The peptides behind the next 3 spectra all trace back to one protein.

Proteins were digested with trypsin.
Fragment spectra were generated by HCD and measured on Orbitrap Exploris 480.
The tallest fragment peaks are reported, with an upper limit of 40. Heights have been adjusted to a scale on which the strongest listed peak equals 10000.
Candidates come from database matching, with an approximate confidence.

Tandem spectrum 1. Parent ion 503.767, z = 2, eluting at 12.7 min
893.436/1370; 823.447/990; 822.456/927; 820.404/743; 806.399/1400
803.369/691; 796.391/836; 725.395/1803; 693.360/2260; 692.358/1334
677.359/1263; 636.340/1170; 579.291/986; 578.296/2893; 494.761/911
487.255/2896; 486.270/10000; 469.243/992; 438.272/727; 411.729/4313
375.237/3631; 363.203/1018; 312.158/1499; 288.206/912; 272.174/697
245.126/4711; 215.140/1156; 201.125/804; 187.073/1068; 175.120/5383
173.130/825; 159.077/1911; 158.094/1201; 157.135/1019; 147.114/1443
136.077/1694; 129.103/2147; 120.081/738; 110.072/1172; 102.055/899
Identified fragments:
- 102.055: E immonium
- 158.094: y1-NH3
- 173.130: a2
- 175.120: y1
- 201.125: b2
- 312.158: b3-H2O
- 494.761: p-H2O++
- 578.296: y5
- 677.359: y6
- 806.399: y7
- 893.436: y8
Proposed peptides:
  LSEVSSQTR (99%)

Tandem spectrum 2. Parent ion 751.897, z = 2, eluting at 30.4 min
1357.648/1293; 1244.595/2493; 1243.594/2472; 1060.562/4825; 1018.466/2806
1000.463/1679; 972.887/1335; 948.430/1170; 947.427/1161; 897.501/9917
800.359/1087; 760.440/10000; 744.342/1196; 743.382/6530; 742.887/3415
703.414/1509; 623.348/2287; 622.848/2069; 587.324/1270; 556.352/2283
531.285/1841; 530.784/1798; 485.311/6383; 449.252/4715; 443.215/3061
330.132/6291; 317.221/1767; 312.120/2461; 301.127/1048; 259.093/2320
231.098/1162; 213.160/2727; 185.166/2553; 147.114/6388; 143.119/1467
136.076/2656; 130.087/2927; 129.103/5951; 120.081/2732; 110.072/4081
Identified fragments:
- 110.072: H immonium
- 120.081: F immonium
- 129.103: y1-H2O
- 130.087: y1-NH3
- 136.076: Y immonium
- 147.114: y1
- 231.098: a2
- 259.093: b2
- 312.120: b3-H2O
- 317.221: y3
- 330.132: b3
- 443.215: b4
- 449.252: y9++
- 485.311: y5
- 530.784: y10++
- 531.285: y10++ iso1
- 556.352: y6
- 587.324: y11++
- 622.848: y12++
- 623.348: y12++ iso1
- 703.414: y7
- 742.887: p-H2O++
- 743.382: p-NH3++
- 760.440: y8
- 800.359: b7
- 897.501: y9
- 947.427: b8
- 948.430: b8 iso1
- 1000.463: b9-H2O
- 1018.466: b9
- 1060.562: y10
- 1243.594: b12
- 1244.595: b12 iso1
Proposed peptides:
  EEALYHGFAPAGIK (90%)

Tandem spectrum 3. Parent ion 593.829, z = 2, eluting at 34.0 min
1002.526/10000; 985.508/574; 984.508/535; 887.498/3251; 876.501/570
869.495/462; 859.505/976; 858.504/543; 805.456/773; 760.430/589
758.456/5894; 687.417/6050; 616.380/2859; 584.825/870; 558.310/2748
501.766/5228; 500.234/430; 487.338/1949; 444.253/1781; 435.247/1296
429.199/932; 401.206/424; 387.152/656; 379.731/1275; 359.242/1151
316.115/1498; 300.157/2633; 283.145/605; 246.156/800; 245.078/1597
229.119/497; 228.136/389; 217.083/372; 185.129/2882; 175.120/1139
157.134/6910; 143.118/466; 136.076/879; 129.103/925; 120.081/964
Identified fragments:
- 157.134: a2
- 175.120: y1
- 185.129: b2
- 217.083: internal-DE-CO
- 229.119: internal-LD
- 245.078: internal-DE
- 246.156: y2
- 300.157: b3
- 316.115: internal-DEA
- 359.242: y3
- 379.731: y7++
- 387.152: internal-DEAA
- 401.206: a4
- 429.199: b4
- 435.247: y8-H2O++
- 444.253: y8++
- 487.338: y4
- 500.234: b5
- 501.766: y9++
- 558.310: y10++
- 584.825: p-H2O++
- 616.380: y5
- 687.417: y6
- 758.456: y7
- 869.495: y8-H2O
- 887.498: y8
- 984.508: y9-H2O
- 985.508: y9-NH3
- 1002.526: y9
Proposed peptides:
  ALDEAAEKLAR (99%)

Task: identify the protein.
Bacteriocin (C3Y92_07770, A0A4P6HJ62, Solidesulfovibrio carbinolicus).

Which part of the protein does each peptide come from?
ALDEAAEKLAR (104-114), EEALYHGFAPAGIK (117-130), LSEVSSQTR (132-140).

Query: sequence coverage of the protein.
34 of 268 residues (13%).